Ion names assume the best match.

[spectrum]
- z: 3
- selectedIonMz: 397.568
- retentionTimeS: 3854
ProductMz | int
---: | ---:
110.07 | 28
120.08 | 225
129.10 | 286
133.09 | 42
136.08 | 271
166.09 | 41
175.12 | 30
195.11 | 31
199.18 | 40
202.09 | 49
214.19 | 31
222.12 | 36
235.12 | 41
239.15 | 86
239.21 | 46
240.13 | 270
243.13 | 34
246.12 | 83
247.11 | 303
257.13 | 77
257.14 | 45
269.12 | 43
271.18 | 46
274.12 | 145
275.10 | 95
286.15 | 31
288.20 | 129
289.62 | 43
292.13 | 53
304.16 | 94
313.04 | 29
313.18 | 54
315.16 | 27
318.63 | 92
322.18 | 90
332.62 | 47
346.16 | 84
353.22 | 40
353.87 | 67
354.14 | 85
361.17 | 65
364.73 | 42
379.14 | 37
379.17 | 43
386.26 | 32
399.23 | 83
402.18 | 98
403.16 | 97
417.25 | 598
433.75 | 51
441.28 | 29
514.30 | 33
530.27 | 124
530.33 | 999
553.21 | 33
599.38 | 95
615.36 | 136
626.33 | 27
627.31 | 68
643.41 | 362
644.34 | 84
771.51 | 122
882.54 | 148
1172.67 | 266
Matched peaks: 288.20 is y2, 417.25 is y3, 530.33 is y4, 643.41 is y5, 771.51 is y6, 386.26 is y6^2, 292.13 is b2, 271.18 is y2-17, 399.23 is y3-18, 882.54 is y7-17, 441.28 is y7-18^2, 274.12 is b2-18, 275.10 is b2-17, 402.18 is b3-18, 403.16 is b3-17, 530.27 is b4-18, 644.34 is b5-17, 322.18 is b5-18^2, 243.13 is int. LE, 286.15 is int. ER, 136.08 is immonium Y
Best candidate: QYQKILERL, secure
PTMs: none
Theoretical neutral mass: 1189.6819 Da
From protein: TGF-beta-activated kinase 1 and MAP3K7-binding protein 1 (TAB1, Q15750)
Organism: Homo sapiens
Observed mass: 1189.682 Da

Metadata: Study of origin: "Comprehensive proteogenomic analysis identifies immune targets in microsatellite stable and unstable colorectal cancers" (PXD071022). The biological material was derived from Homo sapiens. Protease digestion: not performed. Mass spectrometer: Orbitrap Ascend.